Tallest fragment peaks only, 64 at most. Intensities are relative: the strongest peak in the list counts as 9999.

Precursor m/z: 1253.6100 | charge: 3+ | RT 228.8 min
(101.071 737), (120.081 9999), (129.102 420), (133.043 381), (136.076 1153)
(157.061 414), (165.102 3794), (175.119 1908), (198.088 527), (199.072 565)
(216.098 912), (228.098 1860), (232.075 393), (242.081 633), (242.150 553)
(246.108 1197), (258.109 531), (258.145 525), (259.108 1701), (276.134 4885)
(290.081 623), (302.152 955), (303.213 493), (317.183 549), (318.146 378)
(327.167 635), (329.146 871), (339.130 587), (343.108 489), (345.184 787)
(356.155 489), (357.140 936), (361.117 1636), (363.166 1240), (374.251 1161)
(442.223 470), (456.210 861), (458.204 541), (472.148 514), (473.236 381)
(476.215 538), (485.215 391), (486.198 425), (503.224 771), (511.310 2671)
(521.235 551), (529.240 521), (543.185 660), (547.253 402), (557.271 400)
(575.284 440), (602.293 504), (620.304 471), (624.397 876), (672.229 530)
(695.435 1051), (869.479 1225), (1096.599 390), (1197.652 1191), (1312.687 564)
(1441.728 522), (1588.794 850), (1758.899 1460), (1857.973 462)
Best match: FQSSAVM(ox)ALQEAC(cam)EAYLVGLFEDTNLC(cam)AIHAKR - 90%
Mods: oxidation on M7, carbamidomethylation on C13 and carbamidomethylation on C27
Chemical formula: C163H256N44O52S3
Precursor mass error: +4.8 ppm
Explained intensity: 63%
Bonds covered: 10 of 32
From protein: Histone H3.1 (H3C1, P68431)
Neutral mass: 3757.808 Da
Order not fixed by the main ion series: F1-Q2, S4-A5, M7-C27
Explained peaks: {"y1": 175.119, "y2": 303.213, "y3": 374.251, "y4": 511.310, "y5": 624.397, "y6": 695.435, "b2": 276.134, "b3": 363.166, "b5": 521.235, "b6": 620.304, "b2-NH3": 259.108, "b5-H2O": 503.224, "b6-H2O": 602.293, "int. QS-H2O": 198.088, "int. QS": 216.098, "int. SSA-H2O": 228.098, "int. AC(cam)": 232.075, "int. LQ": 242.150, "int. SSA": 246.108, "int. QE": 258.109, "int. SAV": 258.145, "int. C(cam)E": 290.081, "int. AVM(ox)": 318.146, "int. QEA": 329.146, "int. EAC(cam)-H2O": 343.108, "int. EAC(cam)": 361.117, "Imm-Q": 101.071, "Imm-F": 120.081, "Imm-C(cam)": 133.043, "Imm-Y": 136.076}

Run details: Origin (species): Homo sapiens. The study maps proteome changes in primary human peripheral blood mononuclear cells after inflammatory stimulation and after treatment of activated cells with the glucocorticoid dexamethasone. This dataset holds the nuclear protein fraction of stimulated, dexamethasone-treated cells from three donors, each split into four fractions and measured twice. Sample conditions: material: peripheral blood mononuclear cells; treatment: inflammatory stimulation plus dexamethasone; extract: nuclear proteins; method: Q Exactive LC-MS/MS. Protease used: trypsin. Ion dissociation was performed by HCD.